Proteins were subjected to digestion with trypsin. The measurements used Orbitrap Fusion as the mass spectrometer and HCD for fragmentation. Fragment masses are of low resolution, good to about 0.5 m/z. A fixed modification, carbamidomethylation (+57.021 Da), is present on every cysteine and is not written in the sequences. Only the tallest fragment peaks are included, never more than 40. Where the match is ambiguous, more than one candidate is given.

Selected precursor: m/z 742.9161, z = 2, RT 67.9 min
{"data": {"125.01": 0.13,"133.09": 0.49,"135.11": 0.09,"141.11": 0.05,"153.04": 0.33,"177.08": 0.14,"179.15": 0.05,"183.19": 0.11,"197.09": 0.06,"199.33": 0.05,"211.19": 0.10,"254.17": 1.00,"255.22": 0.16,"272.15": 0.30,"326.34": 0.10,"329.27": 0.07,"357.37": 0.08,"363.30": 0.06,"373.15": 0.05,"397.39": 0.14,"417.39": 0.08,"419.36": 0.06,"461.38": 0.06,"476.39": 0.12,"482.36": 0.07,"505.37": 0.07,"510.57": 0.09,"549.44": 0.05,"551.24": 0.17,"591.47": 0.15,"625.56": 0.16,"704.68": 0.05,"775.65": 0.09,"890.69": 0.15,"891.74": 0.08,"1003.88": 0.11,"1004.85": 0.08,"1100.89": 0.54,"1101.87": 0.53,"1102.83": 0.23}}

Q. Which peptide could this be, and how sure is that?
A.
#1 GTLLPLDAIDLTDK (99%)

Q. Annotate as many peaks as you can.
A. 363.30: y3 | 476.39: y4 | 591.47: y5 | 704.68: y6 | 775.65: y7 | 890.69: y8 | 1003.88: y9 | 1100.89: y10 | 551.24: y10++ | 272.15: b3 | 482.36: b5 | 141.11: b2-H2O | 254.17: b3-H2O | 357.37: a4 | 891.74: y8 isotope | 1004.85: y9 isotope

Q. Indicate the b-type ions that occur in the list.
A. b3 and b5.

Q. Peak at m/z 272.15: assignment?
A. The peak at m/z 272.15 belongs to b3, i.e. the first 3 residues (GTL), charge 1+.

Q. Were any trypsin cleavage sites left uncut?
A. The peptide contains none.

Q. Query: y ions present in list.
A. y3, y4, y5, y6, y7, y8, y9 and y10.